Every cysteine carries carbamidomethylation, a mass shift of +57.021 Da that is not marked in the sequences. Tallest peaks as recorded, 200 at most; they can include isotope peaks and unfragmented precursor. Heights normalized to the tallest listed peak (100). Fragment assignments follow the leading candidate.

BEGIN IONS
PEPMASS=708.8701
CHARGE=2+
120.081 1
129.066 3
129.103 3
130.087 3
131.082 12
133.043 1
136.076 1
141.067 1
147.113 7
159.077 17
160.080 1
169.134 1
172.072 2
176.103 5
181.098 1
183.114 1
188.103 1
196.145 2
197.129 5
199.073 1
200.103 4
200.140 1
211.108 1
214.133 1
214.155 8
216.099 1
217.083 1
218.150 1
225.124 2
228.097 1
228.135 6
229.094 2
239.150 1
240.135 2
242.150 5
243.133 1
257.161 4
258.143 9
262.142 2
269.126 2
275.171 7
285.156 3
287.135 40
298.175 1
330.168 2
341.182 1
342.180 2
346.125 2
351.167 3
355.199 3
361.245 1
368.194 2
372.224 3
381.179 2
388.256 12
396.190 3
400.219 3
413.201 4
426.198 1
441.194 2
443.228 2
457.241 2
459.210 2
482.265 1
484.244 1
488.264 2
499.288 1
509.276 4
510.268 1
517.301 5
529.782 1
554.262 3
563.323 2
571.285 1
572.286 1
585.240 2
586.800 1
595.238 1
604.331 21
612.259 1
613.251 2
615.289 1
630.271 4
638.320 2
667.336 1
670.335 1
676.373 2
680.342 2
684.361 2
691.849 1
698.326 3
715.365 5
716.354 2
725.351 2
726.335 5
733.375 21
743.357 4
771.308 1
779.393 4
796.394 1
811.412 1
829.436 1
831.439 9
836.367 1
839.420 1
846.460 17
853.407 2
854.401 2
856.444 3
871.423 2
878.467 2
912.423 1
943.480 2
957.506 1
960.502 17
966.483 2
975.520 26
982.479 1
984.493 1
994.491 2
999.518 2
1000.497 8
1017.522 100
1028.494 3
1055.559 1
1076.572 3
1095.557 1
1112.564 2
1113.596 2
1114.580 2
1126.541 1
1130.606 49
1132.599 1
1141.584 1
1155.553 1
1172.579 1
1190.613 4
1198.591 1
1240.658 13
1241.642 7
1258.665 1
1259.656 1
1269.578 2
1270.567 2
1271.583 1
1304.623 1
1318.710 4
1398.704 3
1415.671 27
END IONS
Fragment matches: [(129.103, "y1-H2O"), (130.087, "y1-NH3"), (131.082, "a2"), (141.067, "b2-H2O"), (147.113, "y1"), (159.077, "b2"), (160.080, "b2 13C"), (172.072, "GN internal"), (199.073, "ES-H2O internal"), (200.103, "AQ internal"), (200.140, "NL-CO internal"), (214.155, "QI-CO internal"), (217.083, "ES internal"), (225.124, "LE-H2O internal"), (228.135, "NL internal"), (242.150, "QI internal"), (243.133, "LE internal"), (257.161, "y2-H2O"), (258.143, "y2-NH3"), (269.126, "b3-H2O"), (275.171, "y2"), (285.156, "IGN internal"), (287.135, "b3"), (330.168, "LES internal"), (346.125, "ESE internal"), (372.224, "a4"), (388.256, "y3"), (400.219, "b4"), (457.241, "b5"), (459.210, "LESE internal"), (499.288, "y4-H2O"), (517.301, "y4"), (554.262, "b6-NH3"), (571.285, "b6"), (604.331, "y5"), (667.336, "b7-NH3"), (715.365, "y6-H2O"), (716.354, "y6-NH3"), (733.375, "y6"), (829.436, "y7-NH3"), (846.460, "y7"), (943.480, "y8-NH3"), (960.502, "y8"), (999.518, "y9-H2O"), (1000.497, "y9-NH3"), (1017.522, "y9"), (1130.606, "y10"), (1240.658, "y11-H2O"), (1241.642, "y11-NH3"), (1258.665, "y11")]
Top hit: SAQIGNLESELQK (prob. 99%)
Molecular formula: C59H101N17O23
Theoretical neutral mass: 1415.7256 Da
Error: +0.0 ppm
Bonds covered: 11 of 12
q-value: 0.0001
Taxon: Trichoplusia ni
Observed mass: 1415.726 Da
Stretches of unproven order: S1-A2

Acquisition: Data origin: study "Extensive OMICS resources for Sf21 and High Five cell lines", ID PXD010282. Organisms in this study: Spodoptera frugiperda and Trichoplusia ni. Recorded for this sample: strain: High Five; material: cells; extract: tryptic peptides, high pH reversed-phase prefractionated; method: MaxQuant Andromeda peak list, HCD FTMS. Proteolysis: trypsin. Fragment m/z values are singly charged equivalents where a charge could be assigned, and as recorded otherwise.